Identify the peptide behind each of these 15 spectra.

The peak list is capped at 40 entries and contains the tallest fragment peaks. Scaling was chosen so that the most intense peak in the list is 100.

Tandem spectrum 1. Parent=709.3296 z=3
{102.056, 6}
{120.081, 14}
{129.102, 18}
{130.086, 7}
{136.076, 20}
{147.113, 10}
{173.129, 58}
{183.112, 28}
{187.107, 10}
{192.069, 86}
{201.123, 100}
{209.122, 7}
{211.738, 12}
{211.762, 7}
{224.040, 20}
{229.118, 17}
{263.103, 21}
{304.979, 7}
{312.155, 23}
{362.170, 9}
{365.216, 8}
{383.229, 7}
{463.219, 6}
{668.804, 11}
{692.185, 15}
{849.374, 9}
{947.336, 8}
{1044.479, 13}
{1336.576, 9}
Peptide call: EVTVFDVYEGEHMEEGKK (fairly confident, 90%)
Theoretical neutral mass: 2124.9674 Da | Matched intensity: 52% | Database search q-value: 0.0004 | Precursor neutral mass: 2124.967 Da
Assignments:
* 102.056 = a1
* 120.081 = imm F
* 129.102 = y1-H2O
* 130.086 = y1-NH3
* 136.076 = imm Y
* 147.113 = y1
* 201.123 = a2
* 229.118 = b2
* 263.103 = internal FD
* 312.155 = b3-H2O
* 362.170 = internal VFD
* 463.219 = internal TVFD
* 668.804 = y11²⁺
* 849.374 = y14²⁺
* 1044.479 = y9
* 1336.576 = y11

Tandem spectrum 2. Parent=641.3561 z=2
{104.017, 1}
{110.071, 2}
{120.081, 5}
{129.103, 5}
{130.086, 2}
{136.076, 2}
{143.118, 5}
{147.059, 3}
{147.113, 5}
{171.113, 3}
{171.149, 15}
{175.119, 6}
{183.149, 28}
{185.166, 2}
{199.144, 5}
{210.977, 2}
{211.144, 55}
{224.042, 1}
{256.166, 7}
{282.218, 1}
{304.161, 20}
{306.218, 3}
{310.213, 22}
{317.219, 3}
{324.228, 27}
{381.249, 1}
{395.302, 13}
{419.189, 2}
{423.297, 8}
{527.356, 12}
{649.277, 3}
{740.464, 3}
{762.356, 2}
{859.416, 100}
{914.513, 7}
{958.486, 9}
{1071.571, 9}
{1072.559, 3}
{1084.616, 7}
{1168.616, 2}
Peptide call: LPLVPLTEDER (confident, 99%)
Theoretical neutral mass: 1280.6976 Da | Matched intensity: 75% | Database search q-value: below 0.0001 | Precursor neutral mass: 1280.698 Da
Assignments:
* 175.119 = y1
* 183.149 = a2
* 211.144 = b2
* 304.161 = y2
* 306.218 = b3-H2O
* 310.213 = internal PLV
* 324.228 = b3
* 395.302 = a4
* 419.189 = y3
* 423.297 = b4
* 649.277 = y5
* 762.356 = y6
* 859.416 = y7
* 958.486 = y8
* 1071.571 = y9
* 1168.616 = y10

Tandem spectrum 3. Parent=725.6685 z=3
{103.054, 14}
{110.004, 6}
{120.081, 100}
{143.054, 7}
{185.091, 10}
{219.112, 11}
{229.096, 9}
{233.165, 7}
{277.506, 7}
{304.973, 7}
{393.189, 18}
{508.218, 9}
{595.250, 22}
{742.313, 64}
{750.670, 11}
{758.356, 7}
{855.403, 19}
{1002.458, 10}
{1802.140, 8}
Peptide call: TTTPEEVGDTAAFLFSDMSR (fairly confident, 90%)
Theoretical neutral mass: 2173.9838 Da | Matched intensity: 75% | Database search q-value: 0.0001 | Precursor neutral mass: 2173.984 Da
Assignments:
* 120.081 = imm F
* 185.091 = b2-H2O
* 219.112 = internal AF
* 393.189 = y3
* 508.218 = y4
* 595.250 = y5
* 742.313 = y6
* 758.356 = b7
* 855.403 = y7

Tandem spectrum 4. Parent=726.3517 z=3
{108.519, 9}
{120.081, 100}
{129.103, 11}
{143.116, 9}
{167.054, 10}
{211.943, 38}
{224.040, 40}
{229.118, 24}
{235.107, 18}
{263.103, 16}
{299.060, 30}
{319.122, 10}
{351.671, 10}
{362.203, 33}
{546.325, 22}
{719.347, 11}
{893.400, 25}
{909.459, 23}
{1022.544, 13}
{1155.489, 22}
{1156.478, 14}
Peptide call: DRYLETDFDLDTFALSQK (fairly confident, 90%)
Theoretical neutral mass: 2176.0324 Da | Matched intensity: 63% | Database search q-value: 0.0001 | Precursor neutral mass: 2176.033 Da
Assignments:
* 120.081 = imm F
* 129.103 = y1-H2O
* 229.118 = internal DL
* 235.107 = internal DF-CO
* 263.103 = internal DF
* 362.203 = y3
* 546.325 = y5
* 893.400 = b7
* 909.459 = y8
* 1022.544 = y9
* 1155.489 = b9

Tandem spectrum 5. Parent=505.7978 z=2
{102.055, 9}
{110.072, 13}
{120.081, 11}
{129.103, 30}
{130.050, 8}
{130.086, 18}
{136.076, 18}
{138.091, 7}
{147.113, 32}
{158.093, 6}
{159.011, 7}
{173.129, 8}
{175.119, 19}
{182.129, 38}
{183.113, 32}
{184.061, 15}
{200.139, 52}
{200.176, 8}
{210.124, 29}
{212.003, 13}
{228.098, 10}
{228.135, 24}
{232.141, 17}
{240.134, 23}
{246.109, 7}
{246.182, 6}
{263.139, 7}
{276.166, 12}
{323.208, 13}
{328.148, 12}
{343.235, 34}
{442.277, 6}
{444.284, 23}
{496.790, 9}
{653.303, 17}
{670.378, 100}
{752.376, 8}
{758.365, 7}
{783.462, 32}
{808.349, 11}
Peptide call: QVLPETPVK (confident, 99%)
Theoretical neutral mass: 1009.5808 Da | Matched intensity: 56% | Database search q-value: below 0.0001 | Precursor neutral mass: 1009.581 Da
Assignments:
* 102.055 = imm E
* 129.103 = y1-H2O
* 130.086 = y1-NH3
* 147.113 = y1
* 200.139 = a2
* 210.124 = b2-H2O
* 228.135 = b2
* 246.182 = y2
* 323.208 = b3-H2O
* 328.148 = internal PET
* 343.235 = y3
* 444.284 = y4
* 496.790 = parent-H2O²⁺
* 670.378 = y6
* 783.462 = y7

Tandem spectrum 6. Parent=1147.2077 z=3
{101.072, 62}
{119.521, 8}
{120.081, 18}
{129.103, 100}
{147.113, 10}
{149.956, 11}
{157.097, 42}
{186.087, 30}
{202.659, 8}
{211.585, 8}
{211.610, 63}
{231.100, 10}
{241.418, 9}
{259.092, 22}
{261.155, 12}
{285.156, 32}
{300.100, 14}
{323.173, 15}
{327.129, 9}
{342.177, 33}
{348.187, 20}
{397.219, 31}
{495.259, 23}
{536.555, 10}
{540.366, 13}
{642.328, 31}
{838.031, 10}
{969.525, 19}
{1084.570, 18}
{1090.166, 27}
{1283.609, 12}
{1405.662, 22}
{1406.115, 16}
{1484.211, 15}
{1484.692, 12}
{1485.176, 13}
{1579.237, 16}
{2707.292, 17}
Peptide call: GVQGMGTNEDDFVEHLISTSTHDTILFFSNK (fairly confident, 90%)
Theoretical neutral mass: 3438.6038 Da | Matched intensity: 57% | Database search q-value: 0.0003 | Precursor neutral mass: 3438.601 Da
Assignments:
* 101.072 = imm Q
* 120.081 = imm F
* 129.103 = a2
* 147.113 = y1
* 157.097 = b2
* 186.087 = internal QG
* 261.155 = y2
* 285.156 = b3
* 342.177 = b4
* 348.187 = y3
* 495.259 = y4
* 642.328 = y5
* 969.525 = y8
* 1084.570 = y9
* 1283.609 = y22²⁺
* 1484.211 = y26²⁺

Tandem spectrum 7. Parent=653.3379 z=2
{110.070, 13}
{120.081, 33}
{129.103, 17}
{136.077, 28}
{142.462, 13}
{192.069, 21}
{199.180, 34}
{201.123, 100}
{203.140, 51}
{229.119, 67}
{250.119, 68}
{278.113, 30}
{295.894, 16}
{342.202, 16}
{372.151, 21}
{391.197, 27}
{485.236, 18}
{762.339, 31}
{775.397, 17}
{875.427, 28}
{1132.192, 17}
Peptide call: NYIDQQLLDLA (confident, 99%)
Theoretical neutral mass: 1304.6612 Da | Matched intensity: 48% | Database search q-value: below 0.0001 | Precursor neutral mass: 1304.661 Da
Assignments:
* 136.077 = imm Y
* 203.140 = y2
* 250.119 = a2
* 278.113 = b2
* 342.202 = internal LLD
* 372.151 = internal DQQ
* 391.197 = b3
* 485.236 = internal IDQQ
* 762.339 = b6
* 875.427 = b7

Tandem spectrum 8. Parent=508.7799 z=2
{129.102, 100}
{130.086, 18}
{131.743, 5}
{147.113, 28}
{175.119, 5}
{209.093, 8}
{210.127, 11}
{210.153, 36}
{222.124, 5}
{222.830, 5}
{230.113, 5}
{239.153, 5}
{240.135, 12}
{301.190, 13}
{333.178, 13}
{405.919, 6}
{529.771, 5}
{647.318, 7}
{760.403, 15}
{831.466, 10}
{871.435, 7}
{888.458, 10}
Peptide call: KQLWQGEK (confident, 99%)
Theoretical neutral mass: 1015.5451 Da | Matched intensity: 65% | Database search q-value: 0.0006 | Precursor neutral mass: 1015.545 Da
Assignments:
* 129.102 = y1-H2O
* 130.086 = y1-NH3
* 147.113 = y1
* 239.153 = b2-H2O
* 240.135 = b2-NH3
* 333.178 = y3
* 647.318 = y5
* 760.403 = y6
* 871.435 = y7-NH3
* 888.458 = y7

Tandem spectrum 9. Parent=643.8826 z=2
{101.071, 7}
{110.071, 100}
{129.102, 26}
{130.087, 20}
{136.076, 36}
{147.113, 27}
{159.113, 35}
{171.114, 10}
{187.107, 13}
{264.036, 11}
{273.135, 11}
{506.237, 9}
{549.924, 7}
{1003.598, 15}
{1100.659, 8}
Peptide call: SVYTILRAVHK (fairly confident, 90%)
Theoretical neutral mass: 1285.7507 Da | Matched intensity: 87% | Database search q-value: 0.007 | Precursor neutral mass: 1285.751 Da
Assignments:
* 110.071 = imm H
* 129.102 = y1-H2O
* 130.087 = y1-NH3
* 136.076 = imm Y
* 147.113 = y1
* 159.113 = a2
* 171.114 = internal AV
* 187.107 = b2
* 1003.598 = b9
* 1100.659 = y9

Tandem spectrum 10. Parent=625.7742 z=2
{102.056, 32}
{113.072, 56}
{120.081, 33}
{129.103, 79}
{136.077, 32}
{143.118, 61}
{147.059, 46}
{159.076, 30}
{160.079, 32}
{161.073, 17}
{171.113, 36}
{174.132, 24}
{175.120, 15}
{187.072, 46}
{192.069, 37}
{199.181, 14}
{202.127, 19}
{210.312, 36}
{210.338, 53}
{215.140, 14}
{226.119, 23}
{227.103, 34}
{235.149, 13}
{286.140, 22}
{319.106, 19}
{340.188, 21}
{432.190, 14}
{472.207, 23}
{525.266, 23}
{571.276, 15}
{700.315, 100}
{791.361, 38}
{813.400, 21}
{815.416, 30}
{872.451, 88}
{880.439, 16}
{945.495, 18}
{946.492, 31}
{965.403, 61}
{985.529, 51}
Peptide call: DAVC[+71.0371]GWMQNR (fairly confident, 90%)
Precursor neutral mass: 1249.534 Da
Assignments:
* 159.076 = a2
* 175.120 = y1
* 187.072 = b2
* 286.140 = b3
* 791.361 = y6
* 965.403 = y7

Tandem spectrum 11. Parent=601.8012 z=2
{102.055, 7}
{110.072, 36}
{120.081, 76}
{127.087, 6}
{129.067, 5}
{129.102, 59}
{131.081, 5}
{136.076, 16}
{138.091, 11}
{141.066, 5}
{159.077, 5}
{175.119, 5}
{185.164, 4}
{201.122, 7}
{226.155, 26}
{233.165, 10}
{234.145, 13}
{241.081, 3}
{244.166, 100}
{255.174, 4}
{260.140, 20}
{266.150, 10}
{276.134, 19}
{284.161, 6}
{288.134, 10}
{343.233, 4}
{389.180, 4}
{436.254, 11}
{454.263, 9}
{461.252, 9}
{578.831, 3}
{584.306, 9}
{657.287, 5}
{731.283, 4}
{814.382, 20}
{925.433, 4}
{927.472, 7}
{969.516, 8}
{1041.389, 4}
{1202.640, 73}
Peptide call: AGFISEHWGAK (fairly confident, 90%)
Theoretical neutral mass: 1201.5880 Da | Matched intensity: 38% | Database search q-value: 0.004 | Precursor neutral mass: 1201.588 Da
Assignments:
* 102.055 = imm E
* 110.072 = imm H
* 120.081 = imm F
* 129.067 = b2
* 129.102 = y1-H2O
* 201.122 = y2-NH3
* 276.134 = b3
* 461.252 = y4
* 814.382 = y7
* 927.472 = y8

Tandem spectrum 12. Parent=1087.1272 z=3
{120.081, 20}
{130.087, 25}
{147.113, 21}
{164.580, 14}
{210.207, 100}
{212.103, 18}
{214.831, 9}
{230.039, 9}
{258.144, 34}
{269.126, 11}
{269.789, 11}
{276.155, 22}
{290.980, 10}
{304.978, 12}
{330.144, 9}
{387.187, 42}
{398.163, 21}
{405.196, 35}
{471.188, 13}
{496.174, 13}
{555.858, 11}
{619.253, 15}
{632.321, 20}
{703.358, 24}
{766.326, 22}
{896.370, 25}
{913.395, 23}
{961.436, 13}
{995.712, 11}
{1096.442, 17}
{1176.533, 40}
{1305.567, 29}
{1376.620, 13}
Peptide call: NPFEMFFGGSQPNGEDEAESQEEANIEEK (fairly confident, 90%)
Theoretical neutral mass: 3258.3571 Da | Matched intensity: 68% | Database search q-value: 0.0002 | Precursor neutral mass: 3258.360 Da
Assignments:
* 120.081 = imm F
* 130.087 = y1-NH3
* 147.113 = y1
* 212.103 = b2
* 258.144 = y2-H2O
* 269.126 = internal PNG
* 276.155 = y2
* 387.187 = y3-H2O
* 405.196 = y3
* 471.188 = b4-NH3
* 619.253 = b5
* 632.321 = y5
* 703.358 = y6
* 766.326 = b6
* 896.370 = b7-NH3
* 913.395 = b7
* 961.436 = y8
* 1096.442 = b10-H2O
* 1176.533 = y10
* 1305.567 = y11
* 1376.620 = y12

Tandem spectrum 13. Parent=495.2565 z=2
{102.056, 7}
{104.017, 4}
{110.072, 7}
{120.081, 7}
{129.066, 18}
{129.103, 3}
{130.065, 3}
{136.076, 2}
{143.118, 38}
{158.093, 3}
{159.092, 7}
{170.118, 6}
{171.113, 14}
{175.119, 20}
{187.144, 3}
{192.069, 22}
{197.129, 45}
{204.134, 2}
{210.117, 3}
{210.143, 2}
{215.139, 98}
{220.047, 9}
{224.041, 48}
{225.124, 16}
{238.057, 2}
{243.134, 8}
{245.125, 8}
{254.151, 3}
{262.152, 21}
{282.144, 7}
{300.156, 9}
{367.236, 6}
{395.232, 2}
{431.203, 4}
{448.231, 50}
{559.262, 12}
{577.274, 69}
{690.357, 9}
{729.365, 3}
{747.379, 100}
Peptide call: EIGLEWSR (confident, 99%)
Theoretical neutral mass: 988.4978 Da | Matched intensity: 72% | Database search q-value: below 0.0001 | Precursor neutral mass: 988.498 Da
Assignments:
* 102.056 = a1
* 143.118 = internal IG-CO
* 158.093 = y1-NH3
* 159.092 = imm W
* 171.113 = internal IG
* 175.119 = y1
* 215.139 = a2
* 225.124 = b2-H2O
* 243.134 = b2
* 245.125 = y2-NH3
* 262.152 = y2
* 282.144 = b3-H2O
* 300.156 = b3
* 395.232 = b4-H2O
* 431.203 = y3-NH3
* 448.231 = y3
* 559.262 = y4-H2O
* 577.274 = y4
* 690.357 = y5
* 729.365 = y6-H2O
* 747.379 = y6

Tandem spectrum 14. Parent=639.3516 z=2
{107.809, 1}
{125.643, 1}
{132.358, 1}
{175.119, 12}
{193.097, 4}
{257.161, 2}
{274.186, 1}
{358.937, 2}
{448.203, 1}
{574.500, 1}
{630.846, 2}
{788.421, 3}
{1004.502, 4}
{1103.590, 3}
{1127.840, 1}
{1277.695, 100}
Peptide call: GYLRSEQAVVR (fairly confident, 90%)
Theoretical neutral mass: 1276.6888 Da | Matched intensity: 93% | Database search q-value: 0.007 | Precursor neutral mass: 1276.689 Da
Assignments:
* 175.119 = y1
* 193.097 = a2
* 257.161 = y2-NH3
* 274.186 = y2
* 630.846 = parent-NH3²⁺
* 788.421 = y7
* 1004.502 = b9
* 1103.590 = b10
* 1277.695 = parent

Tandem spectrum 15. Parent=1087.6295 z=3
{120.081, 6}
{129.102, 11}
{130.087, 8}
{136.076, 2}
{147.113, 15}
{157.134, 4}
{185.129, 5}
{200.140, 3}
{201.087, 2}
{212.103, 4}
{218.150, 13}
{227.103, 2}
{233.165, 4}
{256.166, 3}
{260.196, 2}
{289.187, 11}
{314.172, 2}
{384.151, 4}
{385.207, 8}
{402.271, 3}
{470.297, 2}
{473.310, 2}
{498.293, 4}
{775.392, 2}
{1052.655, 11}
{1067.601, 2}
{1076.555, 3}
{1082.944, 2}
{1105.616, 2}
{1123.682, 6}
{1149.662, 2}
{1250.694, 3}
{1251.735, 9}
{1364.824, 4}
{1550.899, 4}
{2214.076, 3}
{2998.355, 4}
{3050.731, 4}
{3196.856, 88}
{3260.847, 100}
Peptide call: ALAELPSREGLLSM[+15.9949]LLSVLQAPVRNLALAAK (fairly confident, 90%)
Theoretical neutral mass: 3259.8690 Da | Matched intensity: 34% | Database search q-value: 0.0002 | Precursor neutral mass: 3259.867 Da
Assignments:
* 129.102 = y1-H2O
* 130.087 = y1-NH3
* 147.113 = y1
* 157.134 = a2
* 185.129 = b2
* 200.140 = y2-H2O
* 218.150 = y2
* 256.166 = b3
* 289.187 = y3
* 314.172 = internal LAE
* 385.207 = b4
* 402.271 = y4
* 470.297 = a5
* 473.310 = y5
* 498.293 = b5
* 1052.655 = y10
* 1123.682 = y11
* 1250.694 = b12
* 1251.735 = y12
* 1364.824 = y13

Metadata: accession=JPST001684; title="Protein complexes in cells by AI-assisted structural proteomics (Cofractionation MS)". Organism(s): Bacillus subtilis subsp. subtilis str. 168. Proteins were subjected to digestion with trypsin. Data acquired on Q Exactive.